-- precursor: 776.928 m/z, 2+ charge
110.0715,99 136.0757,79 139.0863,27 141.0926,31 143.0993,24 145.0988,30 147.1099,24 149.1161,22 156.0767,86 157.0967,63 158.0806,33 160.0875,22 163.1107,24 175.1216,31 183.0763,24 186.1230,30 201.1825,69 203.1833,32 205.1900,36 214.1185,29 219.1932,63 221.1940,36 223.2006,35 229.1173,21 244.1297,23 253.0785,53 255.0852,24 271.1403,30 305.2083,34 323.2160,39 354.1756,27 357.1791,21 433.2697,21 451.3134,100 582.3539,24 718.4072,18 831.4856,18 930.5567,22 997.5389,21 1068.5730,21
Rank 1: NVGTIAGNLMMK(+304.21)
Match probability: 99%
PTMs: an iTRAQ 8-plex tag on K12 | Calculated mass: 1551.8420 Da | Intensity explained: 22% | Source protein: Xanthine dehydrogenase (C7M84_013571, A0A3R7NW33) | Position in protein: 338-349 | Organism: Penaeus vannamei | Precursor neutral mass: 1551.841 Da | Residues whose order the peaks leave open: N1-V2, T4-I5, G7-M10
Explained peaks:
110.0715,99[?] 136.0757,79[?] 139.0863,27[?] 141.0926,31[?] 143.0993,24[?] 145.0988,30[?] 147.1099,24[?] 149.1161,22[?] 156.0767,86[?] 157.0967,63[?] 158.0806,33[?] 160.0875,22[?] 163.1107,24[?] 175.1216,31[?] 183.0763,24[?] 186.1230,30[a2] 201.1825,69[?] 203.1833,32[?] 205.1900,36[?] 214.1185,29[b2] 219.1932,63[?] 221.1940,36[?] 223.2006,35[?] 229.1173,21[?] 244.1297,23[?] 253.0785,53[?] 255.0852,24[?] 271.1403,30[b3] 305.2083,34[intact tag] 323.2160,39[?] 354.1756,27[b4-H2O] 357.1791,21[?] 433.2697,21[?] 451.3134,100[y1] 582.3539,24[y2] 718.4072,18[?] 831.4856,18[?] 930.5567,22[?] 997.5389,21[y6] 1068.5730,21[y7]

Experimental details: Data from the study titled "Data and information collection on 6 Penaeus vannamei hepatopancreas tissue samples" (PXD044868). Source organism: Penaeus vannamei. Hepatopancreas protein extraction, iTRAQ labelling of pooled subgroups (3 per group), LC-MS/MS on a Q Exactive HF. Sample details: material: hepatopancreas; treatment: white spot syndrome virus infection; time: 12 h post infection. Protease for the digest: trypsin. Analysis was carried out on Q Exactive HF.